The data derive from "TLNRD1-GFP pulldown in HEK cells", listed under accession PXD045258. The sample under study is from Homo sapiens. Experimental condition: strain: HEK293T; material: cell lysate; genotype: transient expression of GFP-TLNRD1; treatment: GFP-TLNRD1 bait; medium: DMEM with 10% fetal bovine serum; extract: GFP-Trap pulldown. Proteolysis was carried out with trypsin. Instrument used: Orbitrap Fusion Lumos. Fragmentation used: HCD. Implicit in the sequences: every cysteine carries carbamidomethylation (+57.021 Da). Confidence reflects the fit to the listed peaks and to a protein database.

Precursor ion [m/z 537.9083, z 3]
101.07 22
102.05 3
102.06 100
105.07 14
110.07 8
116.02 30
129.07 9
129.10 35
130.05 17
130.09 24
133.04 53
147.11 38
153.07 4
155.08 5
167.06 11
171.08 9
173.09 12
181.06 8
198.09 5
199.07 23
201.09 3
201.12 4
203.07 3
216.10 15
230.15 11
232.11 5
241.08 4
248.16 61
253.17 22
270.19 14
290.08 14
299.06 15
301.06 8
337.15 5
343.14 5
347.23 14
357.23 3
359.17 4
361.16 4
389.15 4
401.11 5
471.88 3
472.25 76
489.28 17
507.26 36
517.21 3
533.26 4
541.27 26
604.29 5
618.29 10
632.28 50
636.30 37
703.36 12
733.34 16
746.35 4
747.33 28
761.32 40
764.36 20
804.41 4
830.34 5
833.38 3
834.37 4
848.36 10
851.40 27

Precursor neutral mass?
Mass (neutral) 1610.703 Da, computed as (m/z − 1.00728) × 3.

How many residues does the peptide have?
13 residues long.

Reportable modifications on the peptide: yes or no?
None.

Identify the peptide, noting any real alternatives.
LRSDCESQECVTK (prob. 0.99)

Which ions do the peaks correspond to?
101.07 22 imm Q
102.05 3 unassigned
102.06 100 imm E
105.07 14 unassigned
110.07 8 unassigned
116.02 30 unassigned
129.07 9 unassigned
129.10 35 y1-H2O
130.05 17 unassigned
130.09 24 y1-NH3
133.04 53 imm C(cam)
147.11 38 y1
153.07 4 unassigned
155.08 5 unassigned
167.06 11 unassigned
171.08 9 unassigned
173.09 12 unassigned
181.06 8 unassigned
198.09 5 int. SQ-H2O
199.07 23 unassigned
201.09 3 unassigned
201.12 4 int. VT
203.07 3 int. SD
216.10 15 int. SQ
230.15 11 y2-H2O
232.11 5 unassigned
241.08 4 unassigned
248.16 61 y2
253.17 22 b2-NH3
270.19 14 b2
290.08 14 int. CE
299.06 15 unassigned
301.06 8 unassigned
337.15 5 unassigned
343.14 5 int. CVT-H2O
347.23 14 y3
357.23 3 b3
359.17 4 int. RSD
361.16 4 int. CVT
389.15 4 int. ECV
401.11 5 unassigned
471.88 3 unassigned
472.25 76 b4
489.28 17 unassigned
507.26 36 y4
517.21 3 int. QECV
533.26 4 unassigned
541.27 26 unassigned
604.29 5 a5
618.29 10 y5-H2O
632.28 50 b5
636.30 37 y5
703.36 12 unassigned
733.34 16 a6
746.35 4 y6-H2O
747.33 28 y6-NH3
761.32 40 b6
764.36 20 y6
804.41 4 unassigned
830.34 5 b7-H2O
833.38 3 y7-H2O
834.37 4 y7-NH3
848.36 10 b7
851.40 27 y7

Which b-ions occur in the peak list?
b2, b3, b4, b5, b6 and b7.

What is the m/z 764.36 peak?
The identity of the m/z 764.36 peak is y6: the last 6 residues (QECVTK), charge 1+.

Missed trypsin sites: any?
The sequence shows 1: after R2.